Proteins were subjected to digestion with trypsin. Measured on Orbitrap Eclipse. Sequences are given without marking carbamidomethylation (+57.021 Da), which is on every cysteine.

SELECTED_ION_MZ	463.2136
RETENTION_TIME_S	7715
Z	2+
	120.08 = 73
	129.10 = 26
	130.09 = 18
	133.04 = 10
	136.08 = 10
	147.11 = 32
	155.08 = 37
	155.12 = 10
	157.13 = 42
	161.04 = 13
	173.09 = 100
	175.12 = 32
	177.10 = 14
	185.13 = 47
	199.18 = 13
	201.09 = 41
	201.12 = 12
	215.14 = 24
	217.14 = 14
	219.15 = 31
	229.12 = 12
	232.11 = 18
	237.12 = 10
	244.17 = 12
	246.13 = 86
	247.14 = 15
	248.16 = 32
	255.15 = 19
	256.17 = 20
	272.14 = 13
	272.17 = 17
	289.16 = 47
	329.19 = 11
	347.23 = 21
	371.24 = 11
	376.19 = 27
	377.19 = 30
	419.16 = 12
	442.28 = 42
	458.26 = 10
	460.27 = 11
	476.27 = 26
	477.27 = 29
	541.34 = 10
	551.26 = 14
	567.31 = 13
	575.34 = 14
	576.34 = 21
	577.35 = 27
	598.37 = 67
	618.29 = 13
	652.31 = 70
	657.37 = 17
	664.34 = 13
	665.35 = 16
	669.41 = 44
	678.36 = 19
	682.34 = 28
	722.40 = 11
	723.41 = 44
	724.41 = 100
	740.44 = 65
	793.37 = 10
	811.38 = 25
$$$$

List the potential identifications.
1) CITFDNR | 0.98

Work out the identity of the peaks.
120.08 -> Imm-F, 133.04 -> a1, 175.12 -> y1, 246.13 -> a2, 272.14 -> y2-NH3, 289.16 -> y2, 551.26 -> y4, 652.31 -> y5
Looks chimeric with: LAAAGVAVPR (2+, m/z 462.78): 185.13 -> b2, 256.17 -> b3, 272.17 -> y2, 371.24 -> y3, 442.28 -> y4, 541.34 -> y5, 598.37 -> y6, 669.41 -> y7, 740.44 -> y8